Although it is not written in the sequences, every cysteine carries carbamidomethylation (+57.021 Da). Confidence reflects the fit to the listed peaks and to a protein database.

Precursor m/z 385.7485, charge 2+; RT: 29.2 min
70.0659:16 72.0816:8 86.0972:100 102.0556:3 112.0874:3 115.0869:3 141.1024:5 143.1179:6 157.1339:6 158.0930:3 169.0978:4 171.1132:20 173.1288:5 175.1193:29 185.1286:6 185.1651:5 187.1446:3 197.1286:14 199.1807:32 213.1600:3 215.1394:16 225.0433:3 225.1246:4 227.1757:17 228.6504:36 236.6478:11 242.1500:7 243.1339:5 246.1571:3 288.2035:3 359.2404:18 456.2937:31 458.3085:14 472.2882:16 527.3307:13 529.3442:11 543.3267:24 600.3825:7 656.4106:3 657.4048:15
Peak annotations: y1 +R at 175.1193, y2 +A at 246.1571, y3 +L at 359.2404, y4 +V at 458.3085, y5 +A at 529.3442, y6 +A at 600.3825, y7 +G at 657.4048, b2 +LG at 171.1132, b3 +A at 242.1500, y1-NH3 at 158.0930, a2 at 143.1179, int. LA-CO at 157.1339, int. LA at 185.1286, int. VL-CO at 185.1651, int. VL at 213.1600, immonium V at 72.0816, immonium L/I at 86.0972, immonium R-NH3 at 112.0874
Shortlist: {"LGAAVLAR": 0.99}
Error: +1.8 ppm
Bond coverage: 7 of 7
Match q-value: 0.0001
Protein match: Hydrolase (FRAAL4405, Q0RHH9)
Taxon: Frankia alni
Observed mass: 769.482 Da
Order not shown by the fragments: none

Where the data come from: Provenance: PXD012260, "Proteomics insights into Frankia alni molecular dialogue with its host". The sample analysed here came from Frankia alni ACN14a. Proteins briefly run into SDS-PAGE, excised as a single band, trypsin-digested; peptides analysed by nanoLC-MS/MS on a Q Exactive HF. Recorded for this sample: strain: ACN14a. Protein cleavage by trypsin.